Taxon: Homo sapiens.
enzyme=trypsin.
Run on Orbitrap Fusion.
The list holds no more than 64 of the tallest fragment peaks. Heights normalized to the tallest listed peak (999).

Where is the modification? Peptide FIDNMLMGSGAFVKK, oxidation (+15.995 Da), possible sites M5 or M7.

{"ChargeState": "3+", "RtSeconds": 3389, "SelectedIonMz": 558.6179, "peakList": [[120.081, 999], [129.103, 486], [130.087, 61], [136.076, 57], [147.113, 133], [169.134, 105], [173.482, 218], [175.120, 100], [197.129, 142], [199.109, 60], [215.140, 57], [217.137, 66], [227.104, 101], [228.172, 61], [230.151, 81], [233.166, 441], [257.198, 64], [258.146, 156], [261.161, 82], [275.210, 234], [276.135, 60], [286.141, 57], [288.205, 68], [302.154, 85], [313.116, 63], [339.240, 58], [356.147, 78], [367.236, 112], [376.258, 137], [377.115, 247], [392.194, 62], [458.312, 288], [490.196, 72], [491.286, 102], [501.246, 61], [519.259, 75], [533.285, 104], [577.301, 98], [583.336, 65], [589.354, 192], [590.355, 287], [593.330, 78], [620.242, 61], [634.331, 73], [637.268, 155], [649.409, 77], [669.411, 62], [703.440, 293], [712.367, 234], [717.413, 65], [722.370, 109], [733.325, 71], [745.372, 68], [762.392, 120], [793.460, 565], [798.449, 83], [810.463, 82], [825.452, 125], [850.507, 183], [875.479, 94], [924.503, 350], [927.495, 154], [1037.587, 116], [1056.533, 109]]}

Ion evidence (b(5) at 637.268, y(9) at 924.503 and y(10) at 1037.587) fits M5, not M7. The site is M5, and the peptide is written FIDNM[+15.9949]LMGSGAFVKK.

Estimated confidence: 0.99
Peak assignments: 120.081 = imm F, 129.103 = y(1)-H2O, 130.087 = y(1)-NH3, 147.113 = y(1), 233.166 = a(2), 257.198 = y(2)-H2O, 261.161 = b(2), 275.210 = y(2), 276.135 = internal-GAF, 302.154 = internal-LMG, 377.115 = internal-DNM[+15.9949], 490.196 = internal-IDNM[+15.9949], 620.242 = b(5)-NH3, 637.268 = b(5), 649.409 = y(6), 733.325 = b(6)-NH3, 793.460 = y(8), 924.503 = y(9), 1037.587 = y(10)